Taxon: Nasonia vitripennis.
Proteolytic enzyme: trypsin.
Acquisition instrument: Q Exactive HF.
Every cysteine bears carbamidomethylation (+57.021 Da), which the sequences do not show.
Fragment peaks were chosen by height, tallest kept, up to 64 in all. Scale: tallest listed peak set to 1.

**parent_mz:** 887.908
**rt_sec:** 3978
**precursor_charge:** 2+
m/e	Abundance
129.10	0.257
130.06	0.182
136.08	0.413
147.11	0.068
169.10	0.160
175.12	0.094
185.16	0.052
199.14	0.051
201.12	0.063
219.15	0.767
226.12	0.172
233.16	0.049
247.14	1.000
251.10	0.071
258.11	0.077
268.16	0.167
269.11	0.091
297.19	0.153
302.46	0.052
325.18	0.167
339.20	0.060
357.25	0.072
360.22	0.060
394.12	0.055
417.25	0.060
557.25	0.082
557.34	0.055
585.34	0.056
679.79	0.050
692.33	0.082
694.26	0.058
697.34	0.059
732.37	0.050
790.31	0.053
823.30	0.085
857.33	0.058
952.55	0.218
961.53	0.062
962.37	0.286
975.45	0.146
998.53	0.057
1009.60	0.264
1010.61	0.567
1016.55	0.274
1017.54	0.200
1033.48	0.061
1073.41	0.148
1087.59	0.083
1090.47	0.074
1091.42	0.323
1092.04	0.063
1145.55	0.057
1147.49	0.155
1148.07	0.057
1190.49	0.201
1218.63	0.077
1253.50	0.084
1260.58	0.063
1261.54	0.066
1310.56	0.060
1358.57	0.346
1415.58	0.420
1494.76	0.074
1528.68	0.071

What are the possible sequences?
{"VFLGPAVEGDKYDDYS": "99%"}

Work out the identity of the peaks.
136.08  imm. Y
169.10  internal PA
219.15  a2
226.12  internal GPA
247.14  b2
251.10  y2-H2O
268.16  internal LGP
269.11  y2
325.18  internal GPAV
339.20  internal LGPA
360.22  b3
394.12  internal YDD
417.25  b4
557.34  a6
585.34  b6
679.79  y12^2
790.31  y6
962.37  y8
1073.41  y9-H2O
1091.42  y9
1190.49  y10
1358.57  y12
1415.58  y13
1528.68  y14

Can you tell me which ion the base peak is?
The peak at m/z 247.14 is assigned to b2, which represents the first 2 residues (VF), charge 1+.